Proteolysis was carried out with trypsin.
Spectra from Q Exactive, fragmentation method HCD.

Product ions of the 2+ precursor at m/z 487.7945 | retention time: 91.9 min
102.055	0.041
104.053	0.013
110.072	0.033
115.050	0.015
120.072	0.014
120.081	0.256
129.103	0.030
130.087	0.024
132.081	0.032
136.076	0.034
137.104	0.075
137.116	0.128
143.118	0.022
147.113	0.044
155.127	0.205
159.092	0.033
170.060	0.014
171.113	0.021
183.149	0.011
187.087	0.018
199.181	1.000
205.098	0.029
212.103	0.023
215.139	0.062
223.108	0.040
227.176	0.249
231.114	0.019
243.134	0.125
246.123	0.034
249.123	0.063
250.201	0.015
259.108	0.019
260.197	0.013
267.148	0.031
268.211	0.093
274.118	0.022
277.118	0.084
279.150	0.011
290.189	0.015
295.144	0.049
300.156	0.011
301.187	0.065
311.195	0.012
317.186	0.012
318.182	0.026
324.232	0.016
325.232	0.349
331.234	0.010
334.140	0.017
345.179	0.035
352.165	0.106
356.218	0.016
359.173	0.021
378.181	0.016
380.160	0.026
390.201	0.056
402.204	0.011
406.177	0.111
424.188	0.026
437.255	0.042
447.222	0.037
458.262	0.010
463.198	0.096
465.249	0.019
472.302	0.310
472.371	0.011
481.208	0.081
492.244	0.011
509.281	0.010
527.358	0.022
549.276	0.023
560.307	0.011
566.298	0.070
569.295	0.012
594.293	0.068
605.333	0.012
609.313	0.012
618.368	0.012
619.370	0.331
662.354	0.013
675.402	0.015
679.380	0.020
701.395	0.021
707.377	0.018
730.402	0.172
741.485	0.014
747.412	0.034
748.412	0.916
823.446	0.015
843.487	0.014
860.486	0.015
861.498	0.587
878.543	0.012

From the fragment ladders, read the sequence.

The precursor ion at m/z 487.7945 carries charge 2+, so its neutral mass is 973.574 Da.

The y ions, taken from the C-terminus, build up from water plus a proton (19.018):
y1 155.127: +136.109 = K(+8.01)
y2 268.211: +113.084 = L/I
y3 325.232: +57.021 = G
y4 472.302: +147.070 = F
y5 619.370: +147.068 = F
y6 748.412: +129.042 = E
y7 861.498: +113.086 = L/I
Subtracting the last y ion from MH+: 113.08 = L/I

b series, N-terminal residue first, counted from a proton (1.007):
b2 227.176: +226.169 = maybe L/I + L/I
b3 356.218: +129.042 = E
b? 707.377: +351.159 = a gap that this step does not resolve
MH+ minus water minus the last b ion: 249.19 = a gap that this step does not resolve

The peptide assignment is ILEFFGLK[Label:13C(6)15N(2)], for which the calculated mass is 973.573 Da. The steps do not tell L from I, so the letters chosen there are not shown by the ladders.

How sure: confident
Matched peaks: 155.127 [y_1], 268.211 [y_2], 325.232 [y_3], 472.302 [y_4], 619.370 [y_5], 748.412 [y_6], 861.498 [y_7], 227.176 [b_2], 356.218 [b_3], 707.377 [b_6], 137.116 [y_1-H2O], 250.201 [y_2-H2O], 730.402 [y_6-H2O], 843.487 [y_7-H2O], 199.181 [a_2], 679.380 [a_6], 143.118 [int(GL-CO)], 171.113 [int(GL)], 205.098 [int(FG)], 215.139 [int(LE-CO)], 243.134 [int(LE)], 249.123 [int(EF-CO)], 259.108 [int(EF-H2O)], 267.148 [int(FF-CO)], 277.118 [int(EF)], 295.144 [int(FF)], 318.182 [int(FGL)], 352.165 [int(FFG)], 390.201 [int(LEF)], 406.177 [int(EFF-H2O)], 424.188 [int(EFF)], 465.249 [int(FFGL)], 481.208 [int(EFFG)], 102.055 [imm E], 120.081 [imm F]